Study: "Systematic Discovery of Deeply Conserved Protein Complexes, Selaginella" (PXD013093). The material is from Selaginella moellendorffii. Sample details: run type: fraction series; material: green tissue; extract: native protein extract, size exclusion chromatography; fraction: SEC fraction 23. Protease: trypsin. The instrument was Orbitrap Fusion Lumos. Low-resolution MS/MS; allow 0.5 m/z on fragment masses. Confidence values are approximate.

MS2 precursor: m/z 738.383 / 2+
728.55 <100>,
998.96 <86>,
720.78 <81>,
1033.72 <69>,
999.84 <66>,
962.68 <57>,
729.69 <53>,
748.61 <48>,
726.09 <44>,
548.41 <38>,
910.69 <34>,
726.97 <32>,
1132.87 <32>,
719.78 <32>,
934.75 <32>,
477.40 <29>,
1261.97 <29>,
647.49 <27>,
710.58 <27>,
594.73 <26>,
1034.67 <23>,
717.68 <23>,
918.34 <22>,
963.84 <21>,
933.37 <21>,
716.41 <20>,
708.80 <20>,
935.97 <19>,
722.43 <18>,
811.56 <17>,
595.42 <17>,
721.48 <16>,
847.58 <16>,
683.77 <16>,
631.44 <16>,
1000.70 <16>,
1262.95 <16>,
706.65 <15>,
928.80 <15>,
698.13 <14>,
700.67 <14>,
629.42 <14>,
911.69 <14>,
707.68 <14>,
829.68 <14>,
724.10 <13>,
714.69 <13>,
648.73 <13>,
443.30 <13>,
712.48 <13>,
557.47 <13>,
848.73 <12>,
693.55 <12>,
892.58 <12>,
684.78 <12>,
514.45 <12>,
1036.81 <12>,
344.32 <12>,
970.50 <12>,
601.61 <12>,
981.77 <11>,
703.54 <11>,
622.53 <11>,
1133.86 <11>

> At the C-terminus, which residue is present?
Lysine (K).

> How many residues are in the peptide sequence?
14 residues in total.

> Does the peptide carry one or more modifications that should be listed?
Negative.

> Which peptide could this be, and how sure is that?
TLEVADVTVATNDK (prob. 99%)

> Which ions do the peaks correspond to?
477.40 y4 | 548.41 y5 | 647.49 y6 | 748.61 y7 | 847.58 y8 | 962.68 y9 | 1033.72 y10 | 1132.87 y11 | 344.32 b3 | 443.30 b4 | 514.45 b5 | 629.42 b6 | 728.55 b7 | 829.68 b8 | 928.80 b9 | 710.58 b7-H2O | 811.56 b8-H2O | 910.69 b9-H2O | 981.77 b10-H2O | 911.69 b9-H2O isotope | 963.84 y9 isotope | 1034.67 y10 isotope | 1133.86 y11 isotope

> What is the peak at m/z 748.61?
The peak at m/z 748.61 is assigned to y7, which represents the last 7 residues (TVATNDK), charge 1+.

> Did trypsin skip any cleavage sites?
None were missed.